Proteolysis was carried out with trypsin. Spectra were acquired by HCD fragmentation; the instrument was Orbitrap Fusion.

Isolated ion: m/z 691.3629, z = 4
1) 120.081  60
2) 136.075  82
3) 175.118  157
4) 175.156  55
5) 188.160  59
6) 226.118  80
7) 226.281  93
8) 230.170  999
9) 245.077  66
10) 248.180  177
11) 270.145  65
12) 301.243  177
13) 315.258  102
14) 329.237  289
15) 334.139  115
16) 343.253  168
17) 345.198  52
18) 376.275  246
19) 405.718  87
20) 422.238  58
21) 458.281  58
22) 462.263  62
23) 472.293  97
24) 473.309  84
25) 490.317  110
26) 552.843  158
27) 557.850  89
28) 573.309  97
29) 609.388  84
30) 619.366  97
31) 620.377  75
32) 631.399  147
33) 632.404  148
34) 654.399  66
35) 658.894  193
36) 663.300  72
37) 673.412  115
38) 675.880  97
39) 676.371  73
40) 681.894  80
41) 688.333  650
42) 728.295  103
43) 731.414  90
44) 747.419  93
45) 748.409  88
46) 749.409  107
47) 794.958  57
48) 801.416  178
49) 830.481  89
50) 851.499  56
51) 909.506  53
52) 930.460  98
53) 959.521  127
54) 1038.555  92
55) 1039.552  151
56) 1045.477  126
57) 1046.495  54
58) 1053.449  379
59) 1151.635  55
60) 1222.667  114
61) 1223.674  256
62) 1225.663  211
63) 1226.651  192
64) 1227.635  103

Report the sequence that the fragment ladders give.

The precursor ion (m/z 691.3629, charge 4+) has a neutral mass of 2761.422 Da.

y ladder as read from the C-terminus, with water plus a proton (19.018) as the base:
y1 376.275: +357.257 = K(+229.16)
y2 490.317: +114.042 = N
y3 619.366: +129.049 = E
y4 747.419: +128.053 = Q
Mass difference, last y ion to MH+: 2015.01 = a stretch of undetermined residues

b ladder as read from the N-terminus, with a proton (1.007) as the base:
b1 345.198: +344.191 = D with the terminal +229.16
b2 458.281: +113.083 = L/I
b3 573.309: +115.028 = D
b4 688.333: +115.024 = D
b5 801.416: +113.083 = L/I
b6 930.460: +129.044 = E
b7 1045.477: +115.017 = D

b 1045.477 plus y 747.419 differs from the neutral mass plus two protons by 970.54 = a stretch of undetermined residues

The steps fix [+229.1629]-DLDDLED[970.54 Da]QENK[+229.1629], where a mass stands for residues that they leave open. L is written for L/I.

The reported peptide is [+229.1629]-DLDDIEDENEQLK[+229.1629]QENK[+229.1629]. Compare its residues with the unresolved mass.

ENEQLK[+229.1629] accounts for the 970.54 gap (calc. 970.529).
The peptide's calculated mass is 2761.423 Da.

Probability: 99%
Fragment matches: 230.170 whole tag; 688.333 b4; 376.275 y1; 801.416 b5; 552.843 y5²⁺; 1045.477 b7; 673.412 y7²⁺; 490.317 y2; 930.460 b6; 573.309 b3; 619.366 y3; 747.419 y4; 609.388 y6²⁺; 458.281 b2; 794.958 y9²⁺; 345.198 b1